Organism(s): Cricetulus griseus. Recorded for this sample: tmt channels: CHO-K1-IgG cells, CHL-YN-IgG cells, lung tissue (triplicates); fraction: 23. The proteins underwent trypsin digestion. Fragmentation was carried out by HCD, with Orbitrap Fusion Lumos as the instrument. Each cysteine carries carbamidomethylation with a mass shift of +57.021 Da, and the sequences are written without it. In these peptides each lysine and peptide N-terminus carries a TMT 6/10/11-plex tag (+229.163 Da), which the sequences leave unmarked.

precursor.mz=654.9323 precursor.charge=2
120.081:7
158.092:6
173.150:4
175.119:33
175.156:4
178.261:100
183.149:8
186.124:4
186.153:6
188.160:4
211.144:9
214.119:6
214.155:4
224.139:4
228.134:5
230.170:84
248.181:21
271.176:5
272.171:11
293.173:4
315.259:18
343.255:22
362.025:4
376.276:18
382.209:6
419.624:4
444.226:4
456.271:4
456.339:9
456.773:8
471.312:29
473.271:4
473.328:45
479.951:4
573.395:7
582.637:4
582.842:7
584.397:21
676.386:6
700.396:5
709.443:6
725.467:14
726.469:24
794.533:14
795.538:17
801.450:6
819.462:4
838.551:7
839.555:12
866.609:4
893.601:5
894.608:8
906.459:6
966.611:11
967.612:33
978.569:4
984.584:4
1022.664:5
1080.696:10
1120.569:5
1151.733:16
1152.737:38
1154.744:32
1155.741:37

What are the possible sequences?
#1 IQLPIVQLR	0.99

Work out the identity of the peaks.
y1-NH3 at 158.09, y1 at 175.12, cleaved tag at 230.17, y2-NH3 at 271.18, a1 at 315.26, b1 at 343.26, b2 at 471.31, b3 at 584.40, y6 at 725.47, b5 at 794.53, y7 at 838.55, b6 at 893.60, y8 at 966.61

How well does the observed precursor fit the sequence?
Calculated m/z 654.9319 implies an error of +0.6 ppm.

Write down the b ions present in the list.
b1, b2, b3, b5 and b6.

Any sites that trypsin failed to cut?
There are none.